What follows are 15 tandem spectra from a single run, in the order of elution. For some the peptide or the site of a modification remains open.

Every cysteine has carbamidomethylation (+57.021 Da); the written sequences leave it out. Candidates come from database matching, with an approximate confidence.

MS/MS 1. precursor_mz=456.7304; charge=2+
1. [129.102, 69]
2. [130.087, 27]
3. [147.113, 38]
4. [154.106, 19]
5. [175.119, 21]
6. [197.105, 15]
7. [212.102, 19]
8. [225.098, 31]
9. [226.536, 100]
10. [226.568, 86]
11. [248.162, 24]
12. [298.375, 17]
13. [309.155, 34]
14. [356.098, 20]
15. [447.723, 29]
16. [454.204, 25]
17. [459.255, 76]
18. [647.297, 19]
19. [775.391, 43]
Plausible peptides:
#1 HSTQPNTK	99%
Calculated mass: 911.4461 Da
Bond coverage: 5 of 7
Protein match: 5'-Nucleotidase C-terminal domain-containing protein (FOMPIDRAFT_1044341, S8ESG0)
Fragment ions: 129.102 is y1-H2O, 130.087 is y1-NH3, 147.113 is y1, 197.105 is a2, 212.102 is internal-PN, 225.098 is b2, 248.162 is y2, 447.723 is parent-H2O 2+, 454.204 is b4, 459.255 is y4, 647.297 is b6-H2O, 775.391 is y7

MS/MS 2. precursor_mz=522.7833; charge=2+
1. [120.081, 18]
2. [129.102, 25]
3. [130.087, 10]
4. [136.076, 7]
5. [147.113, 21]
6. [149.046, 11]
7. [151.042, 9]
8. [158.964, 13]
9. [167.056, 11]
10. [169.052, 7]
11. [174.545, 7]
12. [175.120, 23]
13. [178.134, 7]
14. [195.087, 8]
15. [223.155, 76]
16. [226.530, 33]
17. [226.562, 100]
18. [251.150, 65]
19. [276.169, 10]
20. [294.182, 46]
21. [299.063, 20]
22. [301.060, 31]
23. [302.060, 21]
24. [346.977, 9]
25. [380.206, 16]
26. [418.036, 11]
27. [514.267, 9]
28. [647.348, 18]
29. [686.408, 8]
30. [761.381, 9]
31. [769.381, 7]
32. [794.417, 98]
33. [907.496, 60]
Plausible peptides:
#1 HLFANSVTR	99%
Calculated mass: 1043.5512 Da
Bond coverage: 5 of 8
Protein match: Aminopeptidase (FOMPIDRAFT_1169421, S8DMV1)
Fragment ions: 120.081 is imm F, 175.120 is y1, 223.155 is a2, 251.150 is b2, 276.169 is y2, 380.206 is b3-H2O, 514.267 is parent-NH3 2+, 647.348 is y6, 794.417 is y7, 907.496 is y8

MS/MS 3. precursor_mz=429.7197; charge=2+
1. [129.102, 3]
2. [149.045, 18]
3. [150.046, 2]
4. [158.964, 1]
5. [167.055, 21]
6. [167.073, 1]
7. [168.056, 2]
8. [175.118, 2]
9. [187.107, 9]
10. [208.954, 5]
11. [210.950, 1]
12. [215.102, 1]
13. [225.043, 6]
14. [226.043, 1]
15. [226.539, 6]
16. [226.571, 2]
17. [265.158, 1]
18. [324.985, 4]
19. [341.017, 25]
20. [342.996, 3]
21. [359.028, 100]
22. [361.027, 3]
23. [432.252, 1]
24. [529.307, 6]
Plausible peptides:
#1 DVDPSGLR	90%
Calculated mass: 857.4243 Da
Bond coverage: 4 of 7
Fragment ions: 175.118 is y1, 187.107 is a2, 215.102 is b2, 265.158 is y5 2+, 432.252 is y4, 529.307 is y5

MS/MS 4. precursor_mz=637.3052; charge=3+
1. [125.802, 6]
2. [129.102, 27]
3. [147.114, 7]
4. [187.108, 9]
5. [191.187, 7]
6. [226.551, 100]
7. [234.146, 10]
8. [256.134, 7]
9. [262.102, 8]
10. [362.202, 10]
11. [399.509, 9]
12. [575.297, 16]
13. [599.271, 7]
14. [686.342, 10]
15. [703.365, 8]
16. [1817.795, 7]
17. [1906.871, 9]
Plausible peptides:
#1 VSMKEVEEQM[Oxidation]QNVQSK	80%
#2 VSM[Oxidation]KEVEEQMQNVQSK	10%
The peaks do not settle the modification site.
Protein match: Tubulin beta chain (FOMPIDRAFT_1025416, S8DUQ8)
Fragment ions for the first candidate: 129.102 is y1-H2O, 147.114 is y1, 187.108 is b2, 234.146 is y2, 362.202 is y3, 575.297 is b5, 686.342 is y6-NH3, 703.365 is y6

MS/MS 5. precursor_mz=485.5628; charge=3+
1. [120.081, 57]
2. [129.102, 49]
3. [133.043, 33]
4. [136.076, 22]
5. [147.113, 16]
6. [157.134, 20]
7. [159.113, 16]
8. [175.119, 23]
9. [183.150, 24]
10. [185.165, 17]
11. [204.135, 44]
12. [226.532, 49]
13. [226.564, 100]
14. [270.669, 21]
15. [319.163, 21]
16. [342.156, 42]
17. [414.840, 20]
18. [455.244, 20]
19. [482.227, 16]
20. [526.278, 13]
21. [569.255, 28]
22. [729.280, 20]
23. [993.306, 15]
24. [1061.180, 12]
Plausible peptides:
#1 FGHILASCSYDGK	99%
Calculated mass: 1453.6660 Da
Bond coverage: 8 of 12
Fragment ions: 120.081 is imm F, 129.102 is y1-H2O, 133.043 is imm C(cam), 136.076 is imm Y, 147.113 is y1, 204.135 is y2, 319.163 is y3, 342.156 is b3, 455.244 is b4, 482.227 is y4, 569.255 is y5, 729.280 is y6

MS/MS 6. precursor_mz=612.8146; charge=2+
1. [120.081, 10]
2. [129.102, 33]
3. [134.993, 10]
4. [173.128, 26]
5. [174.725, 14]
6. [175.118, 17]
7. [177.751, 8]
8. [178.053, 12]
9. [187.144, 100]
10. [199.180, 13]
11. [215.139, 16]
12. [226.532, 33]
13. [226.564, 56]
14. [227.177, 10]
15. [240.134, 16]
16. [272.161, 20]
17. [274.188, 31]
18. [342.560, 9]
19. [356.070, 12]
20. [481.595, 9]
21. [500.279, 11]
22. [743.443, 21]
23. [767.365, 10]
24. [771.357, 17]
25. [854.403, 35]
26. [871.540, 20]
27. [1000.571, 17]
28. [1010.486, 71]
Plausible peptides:
#1 TIGVSNTYDVR	99%
Calculated mass: 1223.6146 Da
Bond coverage: 6 of 10
Fragment ions: 175.118 is y1, 187.144 is a2, 215.139 is b2, 272.161 is b3, 274.188 is y2, 767.365 is y6, 854.403 is y7, 1010.486 is y9

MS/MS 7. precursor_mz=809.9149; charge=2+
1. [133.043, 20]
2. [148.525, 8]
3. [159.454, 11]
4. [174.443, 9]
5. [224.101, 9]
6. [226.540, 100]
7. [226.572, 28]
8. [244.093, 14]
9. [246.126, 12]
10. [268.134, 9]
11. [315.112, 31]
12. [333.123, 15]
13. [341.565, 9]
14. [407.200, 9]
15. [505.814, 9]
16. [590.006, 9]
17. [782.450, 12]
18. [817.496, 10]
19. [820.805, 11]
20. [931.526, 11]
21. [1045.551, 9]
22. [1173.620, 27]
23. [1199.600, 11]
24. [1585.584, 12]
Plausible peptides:
#1 ATCIGANNGTAQSLLK	90%
Calculated mass: 1617.8145 Da
Bond coverage: 4 of 15
Fragment ions: 133.043 is imm C(cam), 315.112 is b3-H2O, 333.123 is b3, 931.526 is y9, 1045.551 is y10, 1173.620 is y12

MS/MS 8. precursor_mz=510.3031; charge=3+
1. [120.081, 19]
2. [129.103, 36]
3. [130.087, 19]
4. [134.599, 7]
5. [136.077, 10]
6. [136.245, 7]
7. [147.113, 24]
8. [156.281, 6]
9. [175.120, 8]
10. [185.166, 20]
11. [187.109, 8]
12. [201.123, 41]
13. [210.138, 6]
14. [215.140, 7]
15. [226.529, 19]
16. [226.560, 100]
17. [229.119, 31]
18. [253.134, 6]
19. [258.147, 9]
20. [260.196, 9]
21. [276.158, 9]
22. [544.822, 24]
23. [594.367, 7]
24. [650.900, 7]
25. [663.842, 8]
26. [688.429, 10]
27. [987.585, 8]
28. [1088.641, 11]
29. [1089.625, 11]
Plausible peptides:
#1 VELVTGNKVISIEK	90%
Calculated mass: 1527.8872 Da
Bond coverage: 7 of 13
Fragment ions: 129.103 is y1-H2O, 130.087 is y1-NH3, 147.113 is y1, 201.123 is a2, 229.119 is b2, 258.147 is y2-H2O, 276.158 is y2, 544.822 is y10 2+, 594.367 is y11 2+, 650.900 is y12 2+, 688.429 is y6, 987.585 is y9, 1088.641 is y10

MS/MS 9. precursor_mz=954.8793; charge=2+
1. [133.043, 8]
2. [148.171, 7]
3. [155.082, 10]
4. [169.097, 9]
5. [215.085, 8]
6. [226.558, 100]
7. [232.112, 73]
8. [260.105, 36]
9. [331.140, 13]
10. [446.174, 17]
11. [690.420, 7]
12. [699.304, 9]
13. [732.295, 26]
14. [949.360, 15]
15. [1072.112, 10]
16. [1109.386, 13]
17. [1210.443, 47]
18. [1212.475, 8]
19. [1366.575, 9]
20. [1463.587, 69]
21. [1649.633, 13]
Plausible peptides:
#1 CVADPGVTCGSCFYCR	90%
Calculated mass: 1907.7423 Da
Bond coverage: 6 of 15
Fragment ions: 133.043 is a1, 155.082 is internal-PG, 232.112 is a2, 260.105 is b2, 331.140 is b3, 446.174 is b4, 699.304 is b7, 732.295 is y12 2+, 949.360 is y7, 1109.386 is y8, 1210.443 is y9, 1463.587 is y12, 1649.633 is y14

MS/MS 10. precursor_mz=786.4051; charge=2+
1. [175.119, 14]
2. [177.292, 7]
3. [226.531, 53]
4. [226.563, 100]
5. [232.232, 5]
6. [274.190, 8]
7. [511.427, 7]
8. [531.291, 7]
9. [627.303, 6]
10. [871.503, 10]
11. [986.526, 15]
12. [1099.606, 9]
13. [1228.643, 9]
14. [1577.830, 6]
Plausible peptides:
#1 QSQELDQLVQEVR	99%
Calculated mass: 1570.7951 Da
Bond coverage: 7 of 12
Protein match: CHAT domain-containing protein (FOMPIDRAFT_83684, S8FYU5)
Fragment ions: 175.119 is y1, 274.190 is y2, 531.291 is y4, 871.503 is y7, 986.526 is y8, 1099.606 is y9, 1228.643 is y10

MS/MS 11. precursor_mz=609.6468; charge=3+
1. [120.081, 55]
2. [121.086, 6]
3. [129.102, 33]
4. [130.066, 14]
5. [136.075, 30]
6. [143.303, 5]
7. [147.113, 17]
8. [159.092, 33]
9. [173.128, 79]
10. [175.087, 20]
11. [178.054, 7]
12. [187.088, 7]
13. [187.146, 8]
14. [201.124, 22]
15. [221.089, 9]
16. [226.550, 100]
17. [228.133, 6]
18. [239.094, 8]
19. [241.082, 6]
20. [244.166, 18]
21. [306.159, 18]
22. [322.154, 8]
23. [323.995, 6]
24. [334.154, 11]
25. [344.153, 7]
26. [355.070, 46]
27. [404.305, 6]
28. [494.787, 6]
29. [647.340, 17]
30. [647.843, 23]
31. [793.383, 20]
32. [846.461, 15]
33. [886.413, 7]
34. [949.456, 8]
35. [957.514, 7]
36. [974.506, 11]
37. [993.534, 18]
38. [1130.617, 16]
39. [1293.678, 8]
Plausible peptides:
#1 SLFWYGVQDVKEVEK	90%
Calculated mass: 1825.9251 Da
Bond coverage: 6 of 14
Fragment ions: 120.081 is imm F, 121.086 is imm F isotope, 129.102 is y1-H2O, 130.066 is y2-NH3 2+, 136.075 is imm Y, 147.113 is y1, 159.092 is imm W, 173.128 is a2, 201.124 is b2, 228.133 is internal-VQ, 306.159 is internal-FW-CO, 334.154 is internal-FW, 647.340 is y11 2+, 647.843 is y11 2+ isotope, 846.461 is y7, 974.506 is y8, 1130.617 is y10, 1293.678 is y11

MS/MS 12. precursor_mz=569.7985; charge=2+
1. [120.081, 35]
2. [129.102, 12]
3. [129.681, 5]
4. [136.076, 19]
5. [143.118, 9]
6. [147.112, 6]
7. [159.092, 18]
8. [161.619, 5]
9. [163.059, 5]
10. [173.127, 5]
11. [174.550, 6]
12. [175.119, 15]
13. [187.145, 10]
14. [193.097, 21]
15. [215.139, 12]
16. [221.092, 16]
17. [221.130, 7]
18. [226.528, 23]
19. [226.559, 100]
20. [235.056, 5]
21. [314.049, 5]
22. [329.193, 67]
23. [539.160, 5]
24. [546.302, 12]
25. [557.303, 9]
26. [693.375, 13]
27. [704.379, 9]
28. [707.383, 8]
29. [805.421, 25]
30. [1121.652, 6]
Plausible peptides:
#1 GYITFLDPGR	99%
Calculated mass: 1137.5819 Da
Bond coverage: 6 of 9
Fragment ions: 120.081 is imm F, 136.076 is imm Y, 175.119 is y1, 187.145 is internal-IT-CO, 193.097 is a2, 215.139 is internal-IT, 221.092 is b2, 329.193 is y3, 557.303 is y5, 704.379 is y6, 805.421 is y7

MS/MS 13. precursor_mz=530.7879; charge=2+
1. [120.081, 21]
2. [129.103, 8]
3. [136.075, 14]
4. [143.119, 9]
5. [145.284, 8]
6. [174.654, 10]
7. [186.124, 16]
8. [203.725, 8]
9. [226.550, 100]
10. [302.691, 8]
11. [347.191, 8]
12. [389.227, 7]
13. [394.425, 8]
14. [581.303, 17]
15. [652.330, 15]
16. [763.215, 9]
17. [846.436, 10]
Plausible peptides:
#1 [Gln->pyro-Glu]-QALLAYAAEK	90%
Calculated mass: 1059.5601 Da
Bond coverage: 3 of 9
Fragment ions: 129.103 is y1-H2O, 136.075 is imm Y, 347.191 is y3, 581.303 is y5, 652.330 is y6

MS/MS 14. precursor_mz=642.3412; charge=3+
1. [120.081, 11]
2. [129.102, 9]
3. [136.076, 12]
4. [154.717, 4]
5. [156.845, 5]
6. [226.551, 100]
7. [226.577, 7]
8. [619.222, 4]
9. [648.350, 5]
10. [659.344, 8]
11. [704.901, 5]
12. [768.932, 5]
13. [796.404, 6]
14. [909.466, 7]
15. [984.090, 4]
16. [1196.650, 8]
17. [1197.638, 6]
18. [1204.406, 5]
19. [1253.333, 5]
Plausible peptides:
#1 ADTTGALVSSLLHADAQVR	90%
Calculated mass: 1924.0014 Da
Bond coverage: 6 of 18
Protein match: DUF862-domain-containing protein (FOMPIDRAFT_1025353, S8DVA1)
Fragment ions: 648.350 is y12 2+, 659.344 is y6, 704.901 is y13 2+, 768.932 is y15 2+, 796.404 is y7, 1196.650 is y11

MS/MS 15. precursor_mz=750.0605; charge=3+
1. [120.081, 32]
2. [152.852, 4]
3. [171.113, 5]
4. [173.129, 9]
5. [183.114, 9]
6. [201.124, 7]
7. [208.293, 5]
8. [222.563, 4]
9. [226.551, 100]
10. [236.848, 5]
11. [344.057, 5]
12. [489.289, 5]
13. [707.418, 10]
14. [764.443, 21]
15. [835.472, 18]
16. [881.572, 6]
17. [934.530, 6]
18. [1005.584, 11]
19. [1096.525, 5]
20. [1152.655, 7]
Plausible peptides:
#1 VTEYM[Oxidation]LTEIFAVAGPVQHVK	90%
Calculated mass: 2247.1609 Da
Bond coverage: 6 of 19
Fragment ions: 120.081 is imm F, 171.113 is internal-AV, 173.129 is a2, 183.114 is b2-H2O, 201.124 is b2, 707.418 is y6, 764.443 is y7, 835.472 is y8, 1005.584 is y10, 1096.525 is b9, 1152.655 is y11

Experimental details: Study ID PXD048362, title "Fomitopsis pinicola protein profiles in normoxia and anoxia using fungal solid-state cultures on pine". The biological material was derived from Fomitopsis pinicola. Proteins were proteolysed with trypsin. MS used: Orbitrap Exploris 480.